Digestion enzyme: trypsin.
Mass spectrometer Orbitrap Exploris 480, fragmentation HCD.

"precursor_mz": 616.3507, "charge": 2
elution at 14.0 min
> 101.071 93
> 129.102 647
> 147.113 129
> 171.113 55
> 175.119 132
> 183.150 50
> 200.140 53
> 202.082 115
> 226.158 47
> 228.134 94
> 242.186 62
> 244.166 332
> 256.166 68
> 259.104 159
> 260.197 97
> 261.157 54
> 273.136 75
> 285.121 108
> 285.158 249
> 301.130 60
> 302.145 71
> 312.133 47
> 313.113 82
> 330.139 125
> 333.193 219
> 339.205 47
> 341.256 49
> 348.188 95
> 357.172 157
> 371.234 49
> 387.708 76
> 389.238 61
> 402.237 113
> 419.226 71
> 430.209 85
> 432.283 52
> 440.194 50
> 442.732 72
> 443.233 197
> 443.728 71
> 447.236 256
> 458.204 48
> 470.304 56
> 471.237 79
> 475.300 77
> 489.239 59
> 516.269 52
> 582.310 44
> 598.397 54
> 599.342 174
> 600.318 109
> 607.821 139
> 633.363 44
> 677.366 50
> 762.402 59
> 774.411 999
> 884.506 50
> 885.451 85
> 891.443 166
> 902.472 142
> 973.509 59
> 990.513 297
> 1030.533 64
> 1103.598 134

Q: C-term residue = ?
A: Residue: lysine (K).

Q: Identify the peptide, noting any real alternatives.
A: KLVEETLASNK, 0.99

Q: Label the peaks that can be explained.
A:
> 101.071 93 [?]
> 129.102 647 [y1-H2O]
> 147.113 129 [y1]
> 171.113 55 [?]
> 175.119 132 [?]
> 183.150 50 [?]
> 200.140 53 [?]
> 202.082 115 [?]
> 226.158 47 [?]
> 228.134 94 [?]
> 242.186 62 [b2]
> 244.166 332 [?]
> 256.166 68 [?]
> 259.104 159 [?]
> 260.197 97 [?]
> 261.157 54 [y2]
> 273.136 75 [?]
> 285.121 108 [?]
> 285.158 249 [?]
> 301.130 60 [?]
> 302.145 71 [?]
> 312.133 47 [?]
> 313.113 82 [?]
> 330.139 125 [?]
> 333.193 219 [?]
> 339.205 47 [?]
> 341.256 49 [b3]
> 348.188 95 [y3]
> 357.172 157 [?]
> 371.234 49 [?]
> 387.708 76 [?]
> 389.238 61 [?]
> 402.237 113 [?]
> 419.226 71 [y4]
> 430.209 85 [?]
> 432.283 52 [?]
> 440.194 50 [?]
> 442.732 72 [?]
> 443.233 197 [?]
> 443.728 71 [?]
> 447.236 256 [?]
> 458.204 48 [?]
> 470.304 56 [b4]
> 471.237 79 [?]
> 475.300 77 [?]
> 489.239 59 [?]
> 516.269 52 [?]
> 582.310 44 [b5-NH3]
> 598.397 54 [?]
> 599.342 174 [b5]
> 600.318 109 [?]
> 607.821 139 [?]
> 633.363 44 [y6]
> 677.366 50 [?]
> 762.402 59 [y7]
> 774.411 999 [?]
> 884.506 50 [b8]
> 885.451 85 [?]
> 891.443 166 [y8]
> 902.472 142 [?]
> 973.509 59 [?]
> 990.513 297 [y9]
> 1030.533 64 [?]
> 1103.598 134 [y10]

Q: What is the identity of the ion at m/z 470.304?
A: m/z 470.304 is identified as b4, representing the first 4 residues (KLVE), charge 1+.

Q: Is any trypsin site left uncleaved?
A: Total missed: 1 (after K1).

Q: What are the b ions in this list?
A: b2, b3, b4, b5 and b8.

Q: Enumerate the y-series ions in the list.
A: y1, y2, y3, y4, y6, y7, y8, y9 and y10.